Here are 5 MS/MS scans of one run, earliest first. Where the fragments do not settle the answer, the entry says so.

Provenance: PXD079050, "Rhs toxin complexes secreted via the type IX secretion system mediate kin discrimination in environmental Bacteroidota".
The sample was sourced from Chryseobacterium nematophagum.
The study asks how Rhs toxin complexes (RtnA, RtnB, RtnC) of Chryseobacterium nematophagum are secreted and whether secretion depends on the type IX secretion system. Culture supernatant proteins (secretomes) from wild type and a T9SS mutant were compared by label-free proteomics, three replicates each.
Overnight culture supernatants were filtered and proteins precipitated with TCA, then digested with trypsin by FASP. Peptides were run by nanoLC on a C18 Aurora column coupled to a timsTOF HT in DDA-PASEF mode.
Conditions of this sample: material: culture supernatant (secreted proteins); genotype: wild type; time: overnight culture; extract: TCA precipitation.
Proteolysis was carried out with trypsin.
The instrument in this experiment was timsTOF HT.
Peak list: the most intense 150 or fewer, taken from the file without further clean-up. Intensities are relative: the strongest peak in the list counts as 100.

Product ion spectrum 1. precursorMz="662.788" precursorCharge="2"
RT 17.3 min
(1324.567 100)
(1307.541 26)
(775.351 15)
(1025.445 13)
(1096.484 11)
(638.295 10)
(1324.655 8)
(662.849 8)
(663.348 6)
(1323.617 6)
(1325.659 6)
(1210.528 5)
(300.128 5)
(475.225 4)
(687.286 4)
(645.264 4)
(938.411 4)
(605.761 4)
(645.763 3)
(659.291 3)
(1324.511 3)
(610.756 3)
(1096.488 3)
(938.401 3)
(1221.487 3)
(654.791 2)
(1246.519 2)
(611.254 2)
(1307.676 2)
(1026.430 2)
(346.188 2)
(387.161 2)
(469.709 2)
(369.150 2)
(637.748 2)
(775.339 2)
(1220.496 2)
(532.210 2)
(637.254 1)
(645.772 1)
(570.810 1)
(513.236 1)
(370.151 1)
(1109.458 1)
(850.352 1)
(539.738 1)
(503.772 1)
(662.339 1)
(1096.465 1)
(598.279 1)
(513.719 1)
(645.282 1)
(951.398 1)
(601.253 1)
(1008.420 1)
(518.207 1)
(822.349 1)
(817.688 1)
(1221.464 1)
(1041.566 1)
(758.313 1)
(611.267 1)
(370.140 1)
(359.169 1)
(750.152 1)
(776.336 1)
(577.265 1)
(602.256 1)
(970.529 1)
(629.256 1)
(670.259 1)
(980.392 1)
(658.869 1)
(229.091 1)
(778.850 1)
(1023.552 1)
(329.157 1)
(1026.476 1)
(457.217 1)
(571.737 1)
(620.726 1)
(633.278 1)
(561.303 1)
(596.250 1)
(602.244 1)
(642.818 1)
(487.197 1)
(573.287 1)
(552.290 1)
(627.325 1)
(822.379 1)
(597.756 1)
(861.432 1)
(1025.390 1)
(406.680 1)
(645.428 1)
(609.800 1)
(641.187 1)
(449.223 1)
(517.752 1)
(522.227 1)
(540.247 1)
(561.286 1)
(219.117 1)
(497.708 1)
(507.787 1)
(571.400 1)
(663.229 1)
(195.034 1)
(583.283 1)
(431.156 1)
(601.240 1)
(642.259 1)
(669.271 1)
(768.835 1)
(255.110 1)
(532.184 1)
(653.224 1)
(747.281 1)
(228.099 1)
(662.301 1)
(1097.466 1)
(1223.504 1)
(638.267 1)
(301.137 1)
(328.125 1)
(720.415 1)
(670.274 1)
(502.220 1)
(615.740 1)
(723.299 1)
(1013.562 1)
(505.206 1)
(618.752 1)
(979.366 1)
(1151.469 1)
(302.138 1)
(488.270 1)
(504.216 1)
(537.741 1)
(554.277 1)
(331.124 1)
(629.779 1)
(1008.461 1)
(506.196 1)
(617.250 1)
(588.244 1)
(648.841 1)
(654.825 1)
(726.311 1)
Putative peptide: NNASYHYQ[Deamidated]GNR, good, 90%; NNASYHYQGN[Deamidated]R, speculative, 5%
Elemental formula: C55H77N19O20
Monoisotopic mass: 1323.5592 Da
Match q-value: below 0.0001
Fragment matches, taking the likeliest candidate:
229.09: b2+
300.13: b3+
329.16: y3-NH3+
346.19: y3+
359.17: a4+
369.15: b4-H2O+
370.14: b4-NH3+
387.16: b4+
457.22: y4-H2O+
469.71: y7++
475.23: y4+
487.20: internal HYQ[Deamidated]G
504.22: y8-H2O++
513.24: y8++
532.21: b5-H2O+
539.74: y9-H2O++
605.76: y10++
638.30: y5+
659.29: a6+
669.27: b6-H2O+
670.26: b6-NH3+
687.29: b6+
758.31: y6-NH3+
775.35: y6+
822.35: a7+
850.35: b7+
938.41: y7+
1008.42: y8-NH3+
1025.45: y8+
1096.48: y9+
1210.53: y10+
1324.57: parent+

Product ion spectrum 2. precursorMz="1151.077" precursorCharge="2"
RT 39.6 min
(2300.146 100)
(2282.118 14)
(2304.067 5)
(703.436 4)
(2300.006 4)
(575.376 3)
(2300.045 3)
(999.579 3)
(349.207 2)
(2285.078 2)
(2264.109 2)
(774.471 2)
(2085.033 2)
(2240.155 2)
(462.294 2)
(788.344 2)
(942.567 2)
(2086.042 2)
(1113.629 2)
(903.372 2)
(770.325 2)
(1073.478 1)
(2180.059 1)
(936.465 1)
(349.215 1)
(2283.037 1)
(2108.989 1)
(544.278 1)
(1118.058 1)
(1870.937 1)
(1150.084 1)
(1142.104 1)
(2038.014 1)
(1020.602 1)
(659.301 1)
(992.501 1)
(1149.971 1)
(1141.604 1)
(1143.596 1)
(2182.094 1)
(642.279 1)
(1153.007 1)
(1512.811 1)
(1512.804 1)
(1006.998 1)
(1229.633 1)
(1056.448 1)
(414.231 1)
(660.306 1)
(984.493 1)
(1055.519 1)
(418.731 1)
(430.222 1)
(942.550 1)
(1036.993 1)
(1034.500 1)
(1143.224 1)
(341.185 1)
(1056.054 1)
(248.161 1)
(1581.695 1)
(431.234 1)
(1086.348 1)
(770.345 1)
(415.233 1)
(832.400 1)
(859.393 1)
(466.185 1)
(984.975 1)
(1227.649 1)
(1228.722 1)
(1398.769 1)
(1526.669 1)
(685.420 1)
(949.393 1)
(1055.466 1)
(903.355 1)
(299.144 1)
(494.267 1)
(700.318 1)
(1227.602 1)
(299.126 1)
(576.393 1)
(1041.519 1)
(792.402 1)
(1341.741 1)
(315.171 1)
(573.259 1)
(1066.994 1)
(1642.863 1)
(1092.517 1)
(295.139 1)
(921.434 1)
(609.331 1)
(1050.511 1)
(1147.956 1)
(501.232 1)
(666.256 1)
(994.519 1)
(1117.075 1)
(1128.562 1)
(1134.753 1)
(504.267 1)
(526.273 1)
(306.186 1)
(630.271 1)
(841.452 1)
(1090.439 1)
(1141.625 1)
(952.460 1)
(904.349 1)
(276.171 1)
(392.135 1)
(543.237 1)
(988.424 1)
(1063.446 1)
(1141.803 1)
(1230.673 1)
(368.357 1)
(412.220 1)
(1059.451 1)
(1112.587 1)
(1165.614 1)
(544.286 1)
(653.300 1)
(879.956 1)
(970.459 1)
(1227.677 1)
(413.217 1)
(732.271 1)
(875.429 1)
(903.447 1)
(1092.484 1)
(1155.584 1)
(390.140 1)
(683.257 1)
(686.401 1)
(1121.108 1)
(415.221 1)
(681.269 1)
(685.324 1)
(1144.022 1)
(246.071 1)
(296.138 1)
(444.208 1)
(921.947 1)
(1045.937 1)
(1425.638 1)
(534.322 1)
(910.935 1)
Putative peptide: TNTINDEN[Deamidated]GIN[Deamidated]NGPAAQLITTK, fair, 80%; TNTINDEN[Deamidated]GINN[Deamidated]GPAAQLITTK, speculative, 15%
Fragment matches, taking the likeliest candidate:
248.16: y2+
349.21: y3+
412.22: b4-H2O+
462.29: y4+
544.28: b5+
575.38: y5+
642.28: b6-NH3+
659.30: b6+
660.31: b6+ isotope
685.42: y6-H2O+
686.40: y6-NH3+
703.44: y6+
770.33: b7-H2O+
774.47: y7+
788.34: b7+
903.37: b8+
936.47: y18++
942.57: y9+
984.49: y19-NH3++
999.58: y10+
1034.50: y20-H2O++
1055.47: b10-H2O+
1056.45: b10-NH3+
1073.48: b10+
1113.63: y11+
1341.74: y13+
1398.77: y14+
2182.09: y21-H2O+

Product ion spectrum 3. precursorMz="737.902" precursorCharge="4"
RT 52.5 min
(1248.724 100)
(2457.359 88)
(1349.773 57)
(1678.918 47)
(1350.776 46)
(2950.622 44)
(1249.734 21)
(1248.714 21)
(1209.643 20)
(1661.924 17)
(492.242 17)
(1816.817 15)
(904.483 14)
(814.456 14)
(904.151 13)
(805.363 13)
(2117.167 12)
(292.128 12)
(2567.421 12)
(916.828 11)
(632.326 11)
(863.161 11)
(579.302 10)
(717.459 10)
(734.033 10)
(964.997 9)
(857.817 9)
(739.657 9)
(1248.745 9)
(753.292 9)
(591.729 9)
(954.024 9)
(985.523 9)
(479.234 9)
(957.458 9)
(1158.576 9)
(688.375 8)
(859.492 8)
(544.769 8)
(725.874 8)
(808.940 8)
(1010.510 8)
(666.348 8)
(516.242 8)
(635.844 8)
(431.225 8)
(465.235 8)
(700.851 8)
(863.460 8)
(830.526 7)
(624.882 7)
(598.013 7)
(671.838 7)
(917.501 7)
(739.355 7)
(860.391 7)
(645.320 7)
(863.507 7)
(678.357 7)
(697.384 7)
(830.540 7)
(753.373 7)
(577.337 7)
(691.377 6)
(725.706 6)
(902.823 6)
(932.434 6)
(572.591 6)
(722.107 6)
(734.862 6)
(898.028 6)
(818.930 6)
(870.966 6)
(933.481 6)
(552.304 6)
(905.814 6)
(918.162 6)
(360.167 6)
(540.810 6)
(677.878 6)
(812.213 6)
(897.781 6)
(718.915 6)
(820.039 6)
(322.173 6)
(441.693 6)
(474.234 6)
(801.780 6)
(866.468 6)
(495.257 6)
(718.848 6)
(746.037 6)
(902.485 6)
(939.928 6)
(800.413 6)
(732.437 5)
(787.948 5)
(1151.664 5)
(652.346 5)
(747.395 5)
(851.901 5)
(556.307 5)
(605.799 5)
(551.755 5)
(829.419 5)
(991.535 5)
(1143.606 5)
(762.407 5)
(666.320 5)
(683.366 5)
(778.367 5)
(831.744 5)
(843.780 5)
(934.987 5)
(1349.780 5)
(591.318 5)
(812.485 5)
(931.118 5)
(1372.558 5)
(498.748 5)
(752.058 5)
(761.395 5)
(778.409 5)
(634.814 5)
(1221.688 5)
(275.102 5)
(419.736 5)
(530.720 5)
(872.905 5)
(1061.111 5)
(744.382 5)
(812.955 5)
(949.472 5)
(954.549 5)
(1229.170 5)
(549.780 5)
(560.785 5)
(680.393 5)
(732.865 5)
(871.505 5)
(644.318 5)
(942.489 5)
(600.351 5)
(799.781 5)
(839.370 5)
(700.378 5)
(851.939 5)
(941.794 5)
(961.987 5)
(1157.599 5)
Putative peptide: SIYQPN[Deamidated]KPIDISELTPGTYILTIKDK, good, 85%; none of these, speculative, 15%
Elemental formula: C135H218N30O43
Monoisotopic mass: 2947.5794 Da
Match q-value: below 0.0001
Fragment matches:
292.13: internal YQ
465.24: b8++
474.23: b4-H2O+
492.24: b4+
579.30: b10++
598.01: y16+++
635.84: b11++
666.35: internal PN[Deamidated]KPID
717.46: y6+
734.86: b13-H2O++
787.95: y14-NH3++
800.41: b14++
830.54: y7+
916.83: y24+++
954.02: y17++
1151.66: y10+
1157.60: b10+
1229.17: y22++
1248.72: y11+
1249.73: y11+ isotope
1349.77: y12+
1350.78: y12+ isotope
1661.92: y15-NH3+
1678.92: y15+
2117.17: y19+
2457.36: y22+
2567.42: y23-H2O+

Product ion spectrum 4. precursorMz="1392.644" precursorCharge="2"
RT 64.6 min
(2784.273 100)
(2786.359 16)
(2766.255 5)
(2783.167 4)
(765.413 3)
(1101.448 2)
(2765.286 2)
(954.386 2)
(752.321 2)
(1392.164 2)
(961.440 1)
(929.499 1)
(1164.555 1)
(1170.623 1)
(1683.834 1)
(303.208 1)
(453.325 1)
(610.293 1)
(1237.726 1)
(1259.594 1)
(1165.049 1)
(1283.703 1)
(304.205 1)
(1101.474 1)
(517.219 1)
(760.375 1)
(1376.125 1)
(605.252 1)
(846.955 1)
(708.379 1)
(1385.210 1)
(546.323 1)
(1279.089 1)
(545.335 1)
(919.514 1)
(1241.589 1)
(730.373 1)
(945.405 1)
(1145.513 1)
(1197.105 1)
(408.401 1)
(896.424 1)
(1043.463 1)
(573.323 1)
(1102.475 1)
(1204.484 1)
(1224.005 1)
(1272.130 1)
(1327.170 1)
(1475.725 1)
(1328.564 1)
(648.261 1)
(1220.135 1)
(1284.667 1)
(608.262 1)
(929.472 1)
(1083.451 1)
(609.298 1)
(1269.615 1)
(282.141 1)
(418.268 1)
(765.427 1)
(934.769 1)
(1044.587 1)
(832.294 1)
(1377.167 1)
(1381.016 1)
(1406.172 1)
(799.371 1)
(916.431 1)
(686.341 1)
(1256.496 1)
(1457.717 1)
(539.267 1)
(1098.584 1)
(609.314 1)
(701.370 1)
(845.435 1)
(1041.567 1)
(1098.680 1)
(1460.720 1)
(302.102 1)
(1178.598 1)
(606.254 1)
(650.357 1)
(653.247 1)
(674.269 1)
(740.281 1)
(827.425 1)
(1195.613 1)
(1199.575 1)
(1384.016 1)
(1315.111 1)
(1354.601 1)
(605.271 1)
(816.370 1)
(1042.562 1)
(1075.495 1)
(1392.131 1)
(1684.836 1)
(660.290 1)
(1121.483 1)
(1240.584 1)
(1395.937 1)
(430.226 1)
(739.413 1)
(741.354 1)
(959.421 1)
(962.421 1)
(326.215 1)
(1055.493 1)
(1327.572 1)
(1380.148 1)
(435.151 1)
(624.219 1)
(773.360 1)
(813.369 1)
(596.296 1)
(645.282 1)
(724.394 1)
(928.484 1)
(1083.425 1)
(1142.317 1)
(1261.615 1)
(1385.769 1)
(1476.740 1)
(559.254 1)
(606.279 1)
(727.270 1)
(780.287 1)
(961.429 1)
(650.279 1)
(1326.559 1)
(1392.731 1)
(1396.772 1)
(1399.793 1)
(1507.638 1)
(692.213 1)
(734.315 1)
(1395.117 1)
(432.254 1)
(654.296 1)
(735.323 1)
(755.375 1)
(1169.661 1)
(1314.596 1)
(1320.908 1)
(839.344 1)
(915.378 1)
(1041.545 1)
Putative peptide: GVADDFFSDFPQSSNQLYGYLEGVK as its M+1 isotope, tentative, 40%; GVADDFFSDFPQSSNQ[Deamidated]LYGYLEGVK, speculative, 5%; GVADDFFSDFPQ[Deamidated]SSNQLYGYLEGVK, speculative, 5%; GVADDFFSDFPQSSN[Deamidated]QLYGYLEGVK, speculative, 5%; none of these, tentative, 45%
Fragment matches, taking the likeliest candidate:
303.21: y3+
545.34: y5+
605.25: b6+
606.25: b6+ isotope
708.38: y6+
734.32: b7-H2O+
735.32: b7-H2O+ isotope
752.32: b7+
765.41: y7+
839.34: b8+
928.48: y8+
954.39: b9+
1041.57: y9+
1042.56: y9+ isotope
1083.45: b10-H2O+
1101.45: b10+
1326.56: b12+
1327.57: b12+ isotope
1328.56: b12+ 2nd isotope
1457.72: y13+

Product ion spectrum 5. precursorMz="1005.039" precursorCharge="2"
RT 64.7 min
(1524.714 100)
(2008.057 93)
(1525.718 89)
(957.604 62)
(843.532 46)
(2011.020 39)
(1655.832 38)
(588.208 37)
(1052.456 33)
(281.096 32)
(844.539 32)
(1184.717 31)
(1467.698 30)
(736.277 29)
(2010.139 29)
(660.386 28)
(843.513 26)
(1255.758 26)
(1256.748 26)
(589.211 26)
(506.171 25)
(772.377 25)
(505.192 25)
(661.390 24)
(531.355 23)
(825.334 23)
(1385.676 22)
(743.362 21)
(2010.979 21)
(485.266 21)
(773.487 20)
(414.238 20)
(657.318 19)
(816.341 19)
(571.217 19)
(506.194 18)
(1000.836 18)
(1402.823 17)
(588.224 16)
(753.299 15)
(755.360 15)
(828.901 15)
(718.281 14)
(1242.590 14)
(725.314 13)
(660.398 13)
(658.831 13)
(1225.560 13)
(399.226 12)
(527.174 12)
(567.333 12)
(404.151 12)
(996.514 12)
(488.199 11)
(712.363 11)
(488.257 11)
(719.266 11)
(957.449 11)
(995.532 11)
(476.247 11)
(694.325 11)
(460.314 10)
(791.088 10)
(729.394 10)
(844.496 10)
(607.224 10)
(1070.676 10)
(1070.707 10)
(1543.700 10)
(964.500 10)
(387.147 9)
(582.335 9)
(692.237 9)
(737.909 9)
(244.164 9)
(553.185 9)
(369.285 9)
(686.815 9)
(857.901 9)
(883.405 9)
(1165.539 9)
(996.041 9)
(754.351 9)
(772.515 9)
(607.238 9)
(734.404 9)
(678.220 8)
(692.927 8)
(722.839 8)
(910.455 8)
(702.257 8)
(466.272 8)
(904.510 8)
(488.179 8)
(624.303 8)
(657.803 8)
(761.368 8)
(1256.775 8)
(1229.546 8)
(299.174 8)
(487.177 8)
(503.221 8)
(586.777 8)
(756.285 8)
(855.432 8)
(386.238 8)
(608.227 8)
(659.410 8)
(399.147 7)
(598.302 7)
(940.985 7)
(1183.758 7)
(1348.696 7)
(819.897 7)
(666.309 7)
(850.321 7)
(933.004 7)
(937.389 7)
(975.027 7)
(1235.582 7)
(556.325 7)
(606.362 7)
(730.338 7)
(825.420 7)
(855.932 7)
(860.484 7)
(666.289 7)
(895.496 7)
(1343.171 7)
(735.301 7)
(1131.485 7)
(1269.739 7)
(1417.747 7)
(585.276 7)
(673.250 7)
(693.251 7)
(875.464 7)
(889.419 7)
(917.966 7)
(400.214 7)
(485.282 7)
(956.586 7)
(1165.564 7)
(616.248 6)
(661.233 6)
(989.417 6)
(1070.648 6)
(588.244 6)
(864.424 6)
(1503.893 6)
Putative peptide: SDSNTTFANLIALQ[Deamidated]ALTVK as its M+1 isotope, tentative, 40%; SDSN[Deamidated]TTFANLIALQ[Deamidated]ALTVK, speculative, 30%; none of these, speculative, 30%
Fragment matches, taking the likeliest candidate:
460.31: y4+
487.18: b5-H2O+
505.19: b5+
506.19: b5+ isotope
531.36: y5+
588.22: b6-H2O+
660.40: y6+
692.93: y13-H2O++
725.31: a7+
735.30: b7-H2O+
736.28: b7-NH3+
753.30: b7+
773.49: y7+
957.60: y9+
995.53: parent-H2O++
996.04: parent-H2O++ isotope
1070.68: y10+
1184.72: y11+
1235.58: b12+
1255.76: y12+
1348.70: b13+
1402.82: y13+
1503.89: y14+
2008.06: parent+